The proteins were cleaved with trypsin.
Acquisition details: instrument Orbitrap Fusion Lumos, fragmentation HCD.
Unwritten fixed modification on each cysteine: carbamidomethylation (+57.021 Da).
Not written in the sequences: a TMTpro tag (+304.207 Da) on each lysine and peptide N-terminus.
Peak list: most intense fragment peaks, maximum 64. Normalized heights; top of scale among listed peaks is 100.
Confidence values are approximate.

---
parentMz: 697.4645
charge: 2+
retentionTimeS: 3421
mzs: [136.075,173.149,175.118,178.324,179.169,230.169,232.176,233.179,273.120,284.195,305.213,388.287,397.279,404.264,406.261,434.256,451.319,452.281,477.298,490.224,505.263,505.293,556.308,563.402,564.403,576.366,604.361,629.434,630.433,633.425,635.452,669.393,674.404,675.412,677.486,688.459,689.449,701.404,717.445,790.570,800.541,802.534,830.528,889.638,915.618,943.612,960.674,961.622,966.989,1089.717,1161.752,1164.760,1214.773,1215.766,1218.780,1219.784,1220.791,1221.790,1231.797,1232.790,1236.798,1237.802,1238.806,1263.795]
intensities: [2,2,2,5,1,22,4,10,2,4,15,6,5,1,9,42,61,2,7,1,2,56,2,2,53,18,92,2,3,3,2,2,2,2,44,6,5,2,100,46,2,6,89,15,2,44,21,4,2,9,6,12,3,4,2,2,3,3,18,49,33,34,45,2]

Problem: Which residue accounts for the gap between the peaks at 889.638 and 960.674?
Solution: The observed gap, 71.036, agrees with the residue mass of alanine (A), 71.037.

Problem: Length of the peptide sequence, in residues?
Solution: The peptide is 7 residues long.

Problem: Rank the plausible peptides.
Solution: EAVLLLK - 99%

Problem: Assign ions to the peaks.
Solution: internal-AVL at 284.195 | intact tag at 305.213 | internal-AVLL at 397.279 | a(1) at 406.261 | b(1) at 434.256 | y(1) at 451.319 | a(2) at 477.298 | b(2) at 505.293 | y(2) at 564.403 | a(3) at 576.366 | b(3) at 604.361 | y(3) at 677.486 | precursor-H2O^2+ at 688.459 | a(4) at 689.449 | b(4) at 717.445 | y(4) at 790.570 | a(5) at 802.534 | b(5) at 830.528 | y(5) at 889.638 | a(6) at 915.618 | b(6) at 943.612 | y(6) at 960.674